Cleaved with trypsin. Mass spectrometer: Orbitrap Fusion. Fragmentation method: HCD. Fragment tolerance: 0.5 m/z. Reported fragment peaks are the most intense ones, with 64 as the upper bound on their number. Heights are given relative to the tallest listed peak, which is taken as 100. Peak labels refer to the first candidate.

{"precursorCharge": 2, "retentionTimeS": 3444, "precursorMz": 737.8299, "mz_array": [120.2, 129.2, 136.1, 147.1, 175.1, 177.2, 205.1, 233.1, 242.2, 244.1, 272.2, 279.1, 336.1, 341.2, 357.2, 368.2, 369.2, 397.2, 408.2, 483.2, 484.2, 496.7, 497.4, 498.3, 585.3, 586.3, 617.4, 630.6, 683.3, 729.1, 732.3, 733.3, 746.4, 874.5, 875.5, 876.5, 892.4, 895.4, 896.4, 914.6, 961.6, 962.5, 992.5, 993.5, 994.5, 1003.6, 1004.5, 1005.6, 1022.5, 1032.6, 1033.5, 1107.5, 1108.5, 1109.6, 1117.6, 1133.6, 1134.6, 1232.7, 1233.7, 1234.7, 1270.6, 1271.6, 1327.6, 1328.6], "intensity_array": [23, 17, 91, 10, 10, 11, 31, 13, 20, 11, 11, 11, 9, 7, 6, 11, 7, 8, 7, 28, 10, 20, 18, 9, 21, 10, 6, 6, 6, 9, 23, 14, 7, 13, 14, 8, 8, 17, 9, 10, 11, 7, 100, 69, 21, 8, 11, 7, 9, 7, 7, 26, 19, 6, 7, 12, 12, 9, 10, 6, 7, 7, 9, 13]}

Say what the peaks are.
y1 +K 147.1, y3 +SY 397.2, y5 +ST 585.3, y6 +F 732.3, y7 +Y 895.4, y8 +P 992.5, y8++ 496.7, y9 +D 1107.5, y10 +Y 1270.6, y11 +G 1327.6, b2 +FG 205.1, b3 +Y 368.2, b4 +D 483.2, b11 1328.6, y1-H2O 129.2, a2 177.2, precursor-H2O++ 729.1, immonium Y 136.1, b4 iso1 484.2, y5 iso1 586.3, y6 iso1 733.3, y7 iso1 896.4, y8 iso1 993.5, y9 iso1 1108.5, y10 iso1 1271.6

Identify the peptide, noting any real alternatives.
FGYDPYFSTSYK [0.99]

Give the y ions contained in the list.
y1, y3, y5, y6, y7, y8, y9, y10 and y11.

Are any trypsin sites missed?
None were missed.

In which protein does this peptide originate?
Neurofilament light polypeptide (Nefl, P08551), residues 4 to 15.

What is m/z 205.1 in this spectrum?
It is b2 at m/z 205.1: the first 2 residues (FG), charge 1+.